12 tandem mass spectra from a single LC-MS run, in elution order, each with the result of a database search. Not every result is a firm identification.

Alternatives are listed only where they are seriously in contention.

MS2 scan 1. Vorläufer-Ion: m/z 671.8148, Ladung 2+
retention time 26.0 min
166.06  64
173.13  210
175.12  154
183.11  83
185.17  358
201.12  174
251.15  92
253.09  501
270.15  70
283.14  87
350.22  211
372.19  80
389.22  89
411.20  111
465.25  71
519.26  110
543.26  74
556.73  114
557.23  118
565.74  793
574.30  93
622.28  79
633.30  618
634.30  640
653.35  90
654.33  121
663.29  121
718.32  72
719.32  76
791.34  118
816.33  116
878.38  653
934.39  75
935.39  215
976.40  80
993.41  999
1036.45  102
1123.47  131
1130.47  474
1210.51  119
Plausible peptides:
#1 VIHDSQNNYD[-18.0106]R	probable, 85%
#2 anything else	outside chance, 15%
PTMs: dehydration on D10 | Theoretical neutral mass: 1341.6062 Da | Error: +6.6 ppm | Intensity explained: 57%
Marked peaks:
175.12,y1
185.17,a2
251.15,int. IH
253.09,int. HD
350.22,b3
465.25,b4
556.73,y9-H2O²⁺
557.23,y9-NH3²⁺
565.74,y9²⁺
622.28,y10²⁺
663.29,y5
791.34,y6
878.38,y7
993.41,y8
1130.47,y9

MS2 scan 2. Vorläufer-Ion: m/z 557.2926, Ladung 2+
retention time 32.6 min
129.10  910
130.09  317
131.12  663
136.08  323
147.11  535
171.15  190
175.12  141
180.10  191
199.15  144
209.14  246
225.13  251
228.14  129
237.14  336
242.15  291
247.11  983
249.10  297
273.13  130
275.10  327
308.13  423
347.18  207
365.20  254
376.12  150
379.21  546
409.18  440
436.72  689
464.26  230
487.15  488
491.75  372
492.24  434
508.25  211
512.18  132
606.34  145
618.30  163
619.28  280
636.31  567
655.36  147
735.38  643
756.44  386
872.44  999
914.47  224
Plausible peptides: no reliable match

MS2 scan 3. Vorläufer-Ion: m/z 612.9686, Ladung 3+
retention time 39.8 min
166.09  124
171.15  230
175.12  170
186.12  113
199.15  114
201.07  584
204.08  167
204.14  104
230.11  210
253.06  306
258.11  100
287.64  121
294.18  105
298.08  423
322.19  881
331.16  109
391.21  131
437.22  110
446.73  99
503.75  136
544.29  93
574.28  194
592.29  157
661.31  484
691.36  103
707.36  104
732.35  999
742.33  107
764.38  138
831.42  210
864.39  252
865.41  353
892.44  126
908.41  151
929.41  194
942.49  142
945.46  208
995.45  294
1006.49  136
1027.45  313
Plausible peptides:
#1 VMK[+57.0215]QYGQNVASHDFR	uncertain, 40%
#2 [+57.0215]-VMKQYGQNVASHDFR	outside chance, 30%
#3 anything else	outside chance, 30%
Same sequence; the site is what is uncertain.
Marked peaks (top candidate):
175.12,y1
287.64,y4²⁺
322.19,y2
331.16,y5²⁺
437.22,y3
446.73,b7²⁺
503.75,b8²⁺
544.29,b4
574.28,y4
661.31,y5
707.36,b5
732.35,y6
764.38,b6
831.42,y7
892.44,b7
945.46,y8
1006.49,b8

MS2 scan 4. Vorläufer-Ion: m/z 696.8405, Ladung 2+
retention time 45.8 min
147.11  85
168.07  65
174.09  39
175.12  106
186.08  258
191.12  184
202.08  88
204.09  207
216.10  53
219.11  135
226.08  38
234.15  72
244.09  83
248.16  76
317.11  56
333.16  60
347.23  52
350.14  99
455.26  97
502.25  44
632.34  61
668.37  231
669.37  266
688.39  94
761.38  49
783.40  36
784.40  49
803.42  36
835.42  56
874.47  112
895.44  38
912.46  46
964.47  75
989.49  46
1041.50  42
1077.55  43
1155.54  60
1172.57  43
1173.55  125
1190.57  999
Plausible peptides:
#1 FANEQDP[+15.9949]VEVTK	favoured, 70%
#2 anything else	outside chance, 30%
Marked peaks:
147.11,y1
191.12,a2
219.11,b2
248.16,y2
333.16,b3
347.23,y3
688.39,y6
803.42,y7

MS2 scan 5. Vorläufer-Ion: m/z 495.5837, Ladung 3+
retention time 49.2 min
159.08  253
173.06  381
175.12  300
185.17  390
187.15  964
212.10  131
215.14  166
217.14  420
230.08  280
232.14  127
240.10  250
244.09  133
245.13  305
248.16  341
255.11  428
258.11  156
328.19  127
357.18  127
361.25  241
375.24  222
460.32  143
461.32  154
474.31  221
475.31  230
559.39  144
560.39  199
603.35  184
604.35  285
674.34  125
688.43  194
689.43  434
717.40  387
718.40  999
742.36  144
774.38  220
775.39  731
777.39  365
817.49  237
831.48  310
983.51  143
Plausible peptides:
#1 EQPFLQYH[+57.0215]THK	outside chance, 20%
#2 EQPFLQYHTH[+57.0215]K	outside chance, 15%
#3 anything else	favoured, 65%
Same sequence; the site is what is uncertain.
Marked peaks (top candidate):
240.10,b2-H2O
258.11,b2
742.36,y5
983.51,y7

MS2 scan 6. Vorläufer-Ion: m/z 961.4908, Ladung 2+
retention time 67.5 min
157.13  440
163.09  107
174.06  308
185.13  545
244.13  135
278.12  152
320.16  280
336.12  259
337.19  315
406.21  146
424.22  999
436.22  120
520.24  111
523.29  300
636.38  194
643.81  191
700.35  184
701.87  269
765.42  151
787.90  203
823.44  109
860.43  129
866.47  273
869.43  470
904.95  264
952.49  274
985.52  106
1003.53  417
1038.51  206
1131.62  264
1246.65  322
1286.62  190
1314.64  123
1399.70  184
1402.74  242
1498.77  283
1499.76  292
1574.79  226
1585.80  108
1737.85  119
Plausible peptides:
#1 IAYGDGVDKHTELVSW[+3.9949]K	probable, 90%
PTMs: oxidation to kynurenine on W16 | Theoretical neutral mass: 1920.9581 Da | Error: +4.6 ppm | Intensity explained: 92%
Marked peaks:
157.13,a2
185.13,b2
244.13,int. DK
278.12,int. SW[+3.9949]
320.16,y2-NH3
336.12,int. YGD
337.19,y2
406.21,y3-H2O
424.22,y3
520.24,b5
523.29,y4
636.38,y5
643.81,b12²⁺
700.35,b13²⁺
701.87,y12²⁺
765.42,y6
787.90,y14²⁺
860.43,y15-H2O²⁺
866.47,y7
869.43,y15²⁺
904.95,y16²⁺
952.49,prec-H2O²⁺
985.52,y8-H2O
1003.53,y8
1038.51,b10-H2O
1131.62,y9
1246.65,y10
1286.62,b12
1399.70,b13
1402.74,y12
1498.77,b14
1499.76,y13-H2O
1574.79,y14
1585.80,b15
1737.85,y15

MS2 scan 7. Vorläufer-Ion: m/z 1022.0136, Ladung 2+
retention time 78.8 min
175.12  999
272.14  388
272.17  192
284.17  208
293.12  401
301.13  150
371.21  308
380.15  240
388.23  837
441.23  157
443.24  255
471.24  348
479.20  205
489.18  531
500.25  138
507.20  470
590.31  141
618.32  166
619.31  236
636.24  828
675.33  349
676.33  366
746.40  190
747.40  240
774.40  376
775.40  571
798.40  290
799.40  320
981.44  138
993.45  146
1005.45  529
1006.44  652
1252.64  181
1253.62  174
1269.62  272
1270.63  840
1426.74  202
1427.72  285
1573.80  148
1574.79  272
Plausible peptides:
#1 VAYHFGVPVGAEW[+15.9949]TGTAHK	outside chance, 25%
#2 VAYHFGVPVGAEWTGTAH[+15.9949]K	outside chance, 5%
#3 anything else	favoured, 70%
Same sequence; the site is what is uncertain.
Marked peaks (top candidate):
284.17,y2
443.24,a4
471.24,b4
675.33,b6
746.40,a7
774.40,b7
798.40,y7-H2O
1269.62,y12

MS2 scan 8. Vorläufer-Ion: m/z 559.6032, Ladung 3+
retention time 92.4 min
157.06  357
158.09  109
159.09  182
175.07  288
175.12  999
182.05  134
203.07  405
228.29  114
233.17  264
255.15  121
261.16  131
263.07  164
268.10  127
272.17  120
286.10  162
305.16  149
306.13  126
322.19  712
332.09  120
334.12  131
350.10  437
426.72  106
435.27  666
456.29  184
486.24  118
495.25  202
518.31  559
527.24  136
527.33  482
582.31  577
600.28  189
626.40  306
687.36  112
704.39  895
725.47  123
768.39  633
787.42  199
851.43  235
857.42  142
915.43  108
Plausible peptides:
#1 IQEEEAAQVVAALPR and an iron(III) ion in place of three protons (+52.911 Da), position not fixed by the fragments	uncertain, 40%
#2 anything else	uncertain, 60%
Marked peaks:
158.09,y1-NH3
175.12,y1
255.15,y2-NH3
272.17,y2
456.29,y4
527.33,y5
626.40,y6
725.47,y7

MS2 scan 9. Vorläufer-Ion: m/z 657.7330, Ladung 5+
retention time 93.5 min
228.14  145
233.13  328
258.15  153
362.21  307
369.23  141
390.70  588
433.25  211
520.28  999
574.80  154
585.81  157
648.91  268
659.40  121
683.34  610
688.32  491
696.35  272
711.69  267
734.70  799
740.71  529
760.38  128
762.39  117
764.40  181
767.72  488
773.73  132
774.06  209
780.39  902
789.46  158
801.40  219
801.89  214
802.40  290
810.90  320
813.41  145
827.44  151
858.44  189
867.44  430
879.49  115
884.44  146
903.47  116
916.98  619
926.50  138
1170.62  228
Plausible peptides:
#1 FRVEPLHPD[+57.0215]QDQTLVHYSVWPYSASQK	uncertain, 55%
#2 FRVEPLH[+57.0215]PDQDQTLVHYSVWPYSASQK	outside chance, 10%
#3 FRVEPLHPDQD[+57.0215]QTLVHYSVWPYSASQK	outside chance, 5%
#4 anything else	outside chance, 30%
Same sequence; the site is what is uncertain.
Marked peaks (top candidate):
258.15,y2-NH3
362.21,y3
390.70,y7²⁺
433.25,y4
520.28,y5
574.80,b9²⁺
683.34,y6
696.35,b11²⁺
711.69,b17³⁺
740.71,b18³⁺
760.38,b12²⁺
762.39,y7-H2O
773.73,b19³⁺
774.06,b19³⁺ 13C
780.39,y7
801.89,b13-H2O²⁺
802.40,b13-H2O²⁺ 13C
810.90,b13²⁺
858.44,b14-H2O²⁺
867.44,b14²⁺
879.49,b7
916.98,b15²⁺

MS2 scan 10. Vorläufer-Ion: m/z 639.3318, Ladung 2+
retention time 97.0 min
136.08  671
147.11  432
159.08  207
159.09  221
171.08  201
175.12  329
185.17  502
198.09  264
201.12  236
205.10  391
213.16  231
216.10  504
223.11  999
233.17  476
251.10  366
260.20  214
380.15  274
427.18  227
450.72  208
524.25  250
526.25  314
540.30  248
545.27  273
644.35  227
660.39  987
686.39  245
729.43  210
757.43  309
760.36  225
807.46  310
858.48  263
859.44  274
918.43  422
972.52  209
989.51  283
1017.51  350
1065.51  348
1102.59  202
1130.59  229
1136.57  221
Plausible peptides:
#1 VIFGTNTAD[-18.0106]TTR	outside chance, 15%
#2 VIFGTNTADT[-18.0106]TR	outside chance, 10%
#3 VIFGTNTADTT[-18.0106]R	outside chance, 10%
#4 anything else	favoured, 65%
Same sequence; the site is what is uncertain.
Marked peaks (top candidate):
175.12,y1
185.17,a2
213.16,b2
450.72,y9-H2O²⁺
524.25,y10-H2O²⁺
545.27,y5
760.36,y7
918.43,y9
1065.51,y10

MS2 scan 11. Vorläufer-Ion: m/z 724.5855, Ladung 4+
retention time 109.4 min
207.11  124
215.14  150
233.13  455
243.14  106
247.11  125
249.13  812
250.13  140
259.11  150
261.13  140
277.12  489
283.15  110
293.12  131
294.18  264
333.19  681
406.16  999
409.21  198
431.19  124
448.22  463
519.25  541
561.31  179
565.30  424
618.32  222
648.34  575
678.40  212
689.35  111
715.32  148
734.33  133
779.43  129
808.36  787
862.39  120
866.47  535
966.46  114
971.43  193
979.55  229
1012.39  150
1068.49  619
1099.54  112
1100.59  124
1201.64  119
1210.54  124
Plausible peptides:
#1 [+42.0106]-AYELVANYFTGHQYQPYC[+57.0215]SIDGTR	probable, 90%
PTMs: acetylation on the N-terminus and carbamidomethylation on C18 | Theoretical neutral mass: 2894.2970 Da | Error: +5.5 ppm | Intensity explained: 70%
Marked peaks:
215.14,int. EL-CO
233.13,int. PY-CO
243.14,int. EL
249.13,a2
259.11,b2-H2O
261.13,int. PY
277.12,b2
293.12,int. YE
333.19,y3
406.16,b3
431.19,y4-NH3
448.22,y4
519.25,b4
561.31,y5
618.32,b5
648.34,y6
689.35,b6
808.36,y7
966.46,b8
971.43,y8
1068.49,y9

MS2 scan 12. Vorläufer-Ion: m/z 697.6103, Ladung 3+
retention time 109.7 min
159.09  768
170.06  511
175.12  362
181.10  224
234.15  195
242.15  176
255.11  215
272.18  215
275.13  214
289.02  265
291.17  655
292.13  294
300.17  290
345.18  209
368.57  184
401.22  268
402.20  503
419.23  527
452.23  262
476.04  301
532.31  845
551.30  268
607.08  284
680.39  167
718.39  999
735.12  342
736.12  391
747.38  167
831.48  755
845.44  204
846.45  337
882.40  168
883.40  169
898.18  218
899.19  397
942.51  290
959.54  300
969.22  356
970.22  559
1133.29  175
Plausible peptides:
#1 M[+15.9949]NC[+57.0215]MEYAYQLWLQGSK with an iron(III) ion in place of three protons (+52.911 Da); the site is not settled	uncertain, 45%
#2 MNC[+57.0215]M[+15.9949]EYAYQLWLQGSK, carrying an iron(III) ion in place of three protons (+52.911 Da) at an undetermined site	uncertain, 45%
Same sequence; the site is what is uncertain.
Marked peaks (top candidate):
159.09,W immonium
234.15,y2
242.15,int. QL
272.18,int. LW-CO
291.17,y3
292.13,int. YQ
300.17,int. LW
401.22,y4-H2O
402.20,y4-NH3
419.23,y4
532.31,y5
718.39,y6
735.12,b5
831.48,y7
898.18,b6
942.51,y8-NH3
959.54,y8
969.22,b7

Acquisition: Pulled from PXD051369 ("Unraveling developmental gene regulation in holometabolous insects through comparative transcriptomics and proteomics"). The biological material was derived from Bombyx mori. Developmental time course of the silkworm Bombyx mori covering egg, larval, pupal and adult stages, profiled by paired proteomics and 3' RNA-seq from the same whole-animal samples. Five pooled replicates per timepoint were measured by label-free single-shot proteomics to characterise stage-specific protein dynamics and compare them with transcripts and with Drosophila melanogaster. Sample details: material: whole animal; time: egg, freshly laid (white); stage: egg. Digestion protease: trypsin. Which instrument and fragmentation? Orbitrap Exploris 480 and HCD.